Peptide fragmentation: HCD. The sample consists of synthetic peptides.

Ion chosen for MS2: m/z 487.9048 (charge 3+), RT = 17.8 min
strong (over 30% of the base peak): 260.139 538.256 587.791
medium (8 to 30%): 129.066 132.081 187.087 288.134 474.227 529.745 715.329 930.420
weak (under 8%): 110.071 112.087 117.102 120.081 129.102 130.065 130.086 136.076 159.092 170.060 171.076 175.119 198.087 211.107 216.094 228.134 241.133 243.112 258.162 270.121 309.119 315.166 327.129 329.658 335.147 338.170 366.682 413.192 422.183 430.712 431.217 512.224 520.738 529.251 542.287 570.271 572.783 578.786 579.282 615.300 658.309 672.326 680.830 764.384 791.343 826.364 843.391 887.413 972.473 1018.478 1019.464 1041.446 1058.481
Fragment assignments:
* 175.119 = y(1)+ +R
* 335.147 = y(2)+ +C(cam)
* 422.183 = y(3)+ +S
* 338.170 = y(5)++ +PR
* 366.682 = y(6)++ +G
* 430.712 = y(7)++ +Q
* 474.227 = y(8)++ +S
* 538.256 = y(9)++ +Q
* 587.791 = y(10)++ +V
* 680.830 = y(11)++ +W
* 288.134 = b(2)+ +TW
* 658.309 = y(5)-NH3+
* 329.658 = y(5)-NH3++
* 715.329 = y(6)-NH3+
* 843.391 = y(7)-NH3+
* 930.420 = y(8)-NH3+
* 1058.481 = y(9)-NH3+
* 529.251 = y(9)-H2O++
* 529.745 = y(9)-NH3++
* 578.786 = y(10)-H2O++
* 579.282 = y(10)-NH3++
* 270.121 = b(2)-H2O+
* 260.139 = a(2)+
* 228.134 = int(VQ)
* 315.166 = int(VQS)
* 112.087 = immonium R-NH3
* 159.092 = immonium W
Putative peptide: TWVQSQGPRSC(cam)R - 99%
Elemental formula: C60H96N22O19S
Calculated mass: 1460.6943 Da
Measured neutral mass: 1460.693 Da
Order taken from the database: P8-R9